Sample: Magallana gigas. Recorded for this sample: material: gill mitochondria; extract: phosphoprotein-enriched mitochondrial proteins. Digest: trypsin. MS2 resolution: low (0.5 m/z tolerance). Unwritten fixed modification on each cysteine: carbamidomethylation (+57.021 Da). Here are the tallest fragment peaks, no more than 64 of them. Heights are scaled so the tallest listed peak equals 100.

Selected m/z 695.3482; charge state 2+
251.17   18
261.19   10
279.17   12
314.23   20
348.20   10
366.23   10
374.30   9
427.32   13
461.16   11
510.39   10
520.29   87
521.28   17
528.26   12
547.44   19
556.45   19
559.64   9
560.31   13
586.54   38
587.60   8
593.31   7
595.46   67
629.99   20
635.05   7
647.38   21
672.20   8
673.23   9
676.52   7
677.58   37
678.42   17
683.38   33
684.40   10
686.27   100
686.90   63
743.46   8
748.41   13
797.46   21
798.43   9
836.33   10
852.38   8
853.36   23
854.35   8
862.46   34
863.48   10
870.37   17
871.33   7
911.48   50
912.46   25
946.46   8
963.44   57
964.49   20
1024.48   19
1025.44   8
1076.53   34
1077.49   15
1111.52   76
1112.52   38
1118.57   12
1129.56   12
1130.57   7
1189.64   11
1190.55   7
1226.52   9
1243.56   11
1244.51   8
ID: MFSLNNYPYIK
Confidence in the match: near certain
Runners-up: none close
Modified residues: none
Calculated mass: 1388.6799 Da
Mass error: +1.4 ppm
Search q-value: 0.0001
Residues whose order the peaks leave open: P8-I10
Peaks accounted for: 251.17 [a2]; 261.19 [b2-H2O]; 279.17 [b2]; 348.20 [b3-H2O]; 366.23 [b3]; 461.16 [b4-H2O]; 520.29 [y4]; 521.28 [y4 isotope]; 556.45 [y9++]; 593.31 [b5]; 629.99 [y10++]; 683.38 [y5]; 684.40 [y5 isotope]; 686.27 [precursor-H2O++]; 797.46 [y6]; 798.43 [y6 isotope]; 852.38 [b7-H2O]; 853.36 [b7-NH3]; 854.35 [b7-NH3 isotope]; 870.37 [b7]; 871.33 [b7 isotope]; 911.48 [y7]; 912.46 [y7 isotope]; 1024.48 [y8]; 1025.44 [y8 isotope]; 1111.52 [y9]; 1112.52 [y9 isotope]; 1226.52 [b10-NH3]; 1243.56 [b10]; 1244.51 [b10 isotope]